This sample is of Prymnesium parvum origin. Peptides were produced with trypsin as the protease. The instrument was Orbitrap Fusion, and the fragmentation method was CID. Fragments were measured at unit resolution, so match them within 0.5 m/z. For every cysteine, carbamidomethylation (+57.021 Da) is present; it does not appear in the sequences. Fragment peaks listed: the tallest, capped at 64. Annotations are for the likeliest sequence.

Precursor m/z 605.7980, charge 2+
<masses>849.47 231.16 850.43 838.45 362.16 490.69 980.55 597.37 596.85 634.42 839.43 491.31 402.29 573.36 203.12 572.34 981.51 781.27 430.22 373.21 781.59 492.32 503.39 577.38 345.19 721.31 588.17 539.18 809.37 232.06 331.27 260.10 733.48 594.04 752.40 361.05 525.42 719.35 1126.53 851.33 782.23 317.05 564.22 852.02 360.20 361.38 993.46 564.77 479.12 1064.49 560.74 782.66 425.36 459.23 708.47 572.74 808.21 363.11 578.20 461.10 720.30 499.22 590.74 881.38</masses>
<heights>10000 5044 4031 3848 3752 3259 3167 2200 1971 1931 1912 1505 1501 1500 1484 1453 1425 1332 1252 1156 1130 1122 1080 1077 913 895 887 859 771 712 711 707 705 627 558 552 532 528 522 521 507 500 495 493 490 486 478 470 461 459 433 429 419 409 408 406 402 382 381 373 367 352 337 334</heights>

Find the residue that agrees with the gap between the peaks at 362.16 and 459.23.
The match is proline (P): gap 97.07, residue mass 97.05.

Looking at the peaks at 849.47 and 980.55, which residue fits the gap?
They sit 131.08 apart, and that matches methionine (M) (residue mass 131.04).

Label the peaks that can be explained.
492.32 y(4), 752.40 y(6), 849.47 y(7), 425.36 y(7) 2+, 980.55 y(8), 490.69 y(8) 2+, 231.16 b(2), 362.16 b(3), 459.23 b(4), 719.35 b(6), 345.19 b(3)-NH3, 203.12 a(2), 596.85 p-H2O 2+, 363.11 b(3) M+1, 981.51 y(8) M+1

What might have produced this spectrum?
TEMPFIMSVR
How sure: 0.99
Alternatives: none close

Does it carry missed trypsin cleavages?
It has none.

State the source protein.
PKZILLA-2 giant polyketide synthase (PKZILLA-2, A0AB34JL72), residues 19772 to 19781.